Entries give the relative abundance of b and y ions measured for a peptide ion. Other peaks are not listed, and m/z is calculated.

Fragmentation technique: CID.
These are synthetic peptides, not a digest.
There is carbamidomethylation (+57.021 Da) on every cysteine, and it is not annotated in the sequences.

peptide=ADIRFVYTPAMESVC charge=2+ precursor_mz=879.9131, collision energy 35
[278.12:0.02] (y2)
[365.15:0.02] (y3)
[456.26:0.03] (b4)
[494.19:0.04] (y4)
[603.32:0.01] (b5)
[625.23:0.06] (y5)
[633.32:0.04] (b11++)
[696.27:0.01] (y6)
[697.84:0.14] (b12++)
[702.39:0.19] (b6)
[741.36:0.10] (b13++)
[786.88:0.06] (y13++)
[790.89:0.14] (b14++)
[793.32:0.94] (y7)
[844.39:0.03] (y14++)
[865.46:0.36] (b7)
[894.37:0.23] (y8)
[966.50:1.00] (b8)
[1057.43:0.16] (y9)
[1134.59:0.14] (b10)
[1156.50:0.02] (y10)
[1265.63:0.17] (b11)
[1303.57:0.03] (y11)
[1394.68:0.15] (b12)
[1481.71:0.07] (b13)
[1580.78:0.12] (b14)

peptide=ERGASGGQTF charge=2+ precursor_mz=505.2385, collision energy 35
[166.09:0.29] (y1)
[267.13:0.67] (y2)
[286.15:0.07] (b2)
[372.18:0.07] (b8++)
[395.19:0.05] (y3)
[414.21:0.69] (b4)
[422.70:1.00] (b9++)
[440.72:0.05] (y9++)
[452.21:0.02] (y4)
[558.26:0.10] (b6)
[596.27:0.12] (y6)
[615.28:0.07] (b7)
[724.33:0.07] (y8)
[743.34:0.86] (b8)
[844.39:0.38] (b9)

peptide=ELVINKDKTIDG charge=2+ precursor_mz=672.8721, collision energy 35
[243.13:0.34] (b2)
[304.15:0.05] (y3)
[324.66:0.27] (y6++)
[342.20:0.31] (b3)
[405.20:0.04] (y4)
[445.73:0.07] (y8++)
[455.29:0.07] (b4)
[470.78:0.02] (b8++)
[502.27:0.20] (y9++)
[521.30:0.13] (b9++)
[533.29:0.17] (y5)
[551.81:0.62] (y10++)
[569.33:0.30] (b5)
[577.84:0.14] (b10++)
[608.35:0.23] (y11++)
[635.36:1.00] (b11++)
[648.32:0.22] (y6)
[697.42:0.02] (b6)
[776.41:0.24] (y7)
[812.45:0.12] (b7)
[890.46:0.65] (y8)
[940.55:0.19] (b8)
[1003.54:0.55] (y9)
[1041.59:0.08] (b9)
[1102.61:0.12] (y10)
[1154.68:0.03] (b10)

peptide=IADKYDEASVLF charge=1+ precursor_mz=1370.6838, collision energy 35
[428.25:0.02] (b4)
[591.31:0.05] (b5)
[706.34:0.10] (b6)
[835.38:0.12] (b7)
[906.42:0.27] (b8)
[993.45:0.16] (b9)
[1071.54:0.04] (y9)
[1092.52:1.00] (b10)
[1186.56:0.05] (y10)
[1205.60:0.95] (b11)

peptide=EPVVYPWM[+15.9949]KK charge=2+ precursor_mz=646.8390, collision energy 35
[275.21:0.01] (y2)
[326.17:0.05] (b3)
[353.19:0.02] (y5++)
[422.24:0.02] (y3)
[425.24:0.06] (b4)
[434.72:0.04] (y6++)
[484.26:0.15] (y7++)
[533.79:0.21] (y8++)
[573.79:0.02] (b9++)
[582.32:0.58] (y9++)
[588.30:0.09] (b5)
[608.32:0.03] (y4)
[705.38:1.00] (y5)
[868.44:0.73] (y6)
[967.51:0.17] (y7)
[1018.47:0.02] (b8)
[1066.58:0.04] (y8)
[1146.57:0.05] (b9)

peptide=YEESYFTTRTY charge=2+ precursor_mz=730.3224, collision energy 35
[283.13:0.29] (y2)
[293.11:0.33] (b2)
[422.16:0.21] (b3)
[439.23:0.22] (y3)
[509.19:0.12] (b4)
[540.28:0.33] (y4)
[584.27:0.02] (y9++)
[589.26:0.27] (b9++)
[639.79:0.63] (b10++)
[641.33:0.64] (y5)
[648.79:0.02] (y10++)
[672.25:0.22] (b5)
[788.39:1.00] (y6)
[819.32:0.12] (b6)
[920.37:0.06] (b7)
[951.46:0.30] (y7)
[1021.41:0.06] (b8)
[1038.49:0.31] (y8)
[1167.53:0.41] (y9)
[1177.52:0.60] (b9)
[1278.56:0.07] (b10)
[1296.57:0.02] (y10)

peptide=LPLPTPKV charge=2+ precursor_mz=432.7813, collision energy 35
[211.14:0.46] (b2)
[246.18:0.03] (y2)
[271.17:0.07] (y5++)
[324.23:0.37] (b3)
[327.71:0.25] (y6++)
[343.23:0.16] (y3)
[374.24:0.08] (b7++)
[376.24:1.00] (y7++)
[421.28:0.03] (b4)
[444.28:0.03] (y4)
[522.33:0.12] (b5)
[541.33:0.88] (y5)
[619.38:0.02] (b6)
[654.42:0.36] (y6)
[747.48:0.08] (b7)
[751.47:0.18] (y7)

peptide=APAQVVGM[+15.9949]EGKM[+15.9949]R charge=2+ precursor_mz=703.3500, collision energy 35
[240.13:0.03] (b3)
[322.15:0.07] (y2)
[368.19:0.24] (b4)
[450.25:0.15] (y3)
[467.26:0.36] (b5)
[470.22:0.05] (y8++)
[507.27:0.27] (y4)
[519.76:0.08] (y9++)
[566.33:0.32] (b6)
[583.79:0.27] (y10++)
[616.29:0.02] (b12++)
[619.30:0.33] (y11++)
[623.35:0.07] (b7)
[636.31:0.48] (y5)
[667.83:0.41] (y12++)
[770.39:0.07] (b8)
[783.35:0.12] (y6)
[840.37:1.00] (y7)
[899.43:0.13] (b9)
[939.44:0.97] (y8)
[956.45:0.03] (b10)
[1038.51:0.33] (y9)
[1084.55:0.11] (b11)
[1166.57:0.08] (y10)
[1231.58:0.04] (b12)
[1237.60:0.09] (y11)

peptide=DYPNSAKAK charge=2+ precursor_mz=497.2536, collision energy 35
[218.15:0.01] (y2)
[279.10:0.09] (b2)
[358.21:1.00] (y7++)
[417.28:0.02] (y4)
[439.74:0.64] (y8++)
[490.19:0.01] (b4)
[504.31:0.04] (y5)
[618.36:0.06] (y6)
[715.41:0.61] (y7)
[847.39:0.02] (b8)

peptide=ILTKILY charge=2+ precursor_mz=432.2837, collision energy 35
[182.08:0.12] (y1)
[227.18:0.32] (b2)
[328.22:0.02] (b3)
[375.74:0.02] (y6++)
[536.34:0.03] (y4)
[637.39:1.00] (y5)
[682.49:0.17] (b6)
[750.48:0.08] (y6)

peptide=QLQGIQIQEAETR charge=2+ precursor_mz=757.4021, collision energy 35
[242.15:0.04] (b2)
[276.17:0.09] (y2)
[367.18:0.01] (y6++)
[370.21:0.06] (b3)
[405.21:0.11] (y3)
[427.23:0.04] (b4)
[476.25:0.17] (y4)
[540.31:0.11] (b5)
[544.29:0.01] (y9++)
[572.80:0.01] (y10++)
[605.29:0.22] (y5)
[636.83:0.30] (y11++)
[668.37:0.06] (b6)
[693.37:0.03] (y12++)
[733.35:0.44] (y6)
[781.46:0.06] (b7)
[846.43:0.33] (y7)
[909.52:0.06] (b8)
[974.49:1.00] (y8)
[1038.56:0.06] (b9)
[1087.57:0.10] (y9)
[1109.59:0.05] (b10)
[1144.60:0.35] (y10)
[1238.64:0.05] (b11)
[1272.65:0.12] (y11)
[1339.69:0.01] (b12)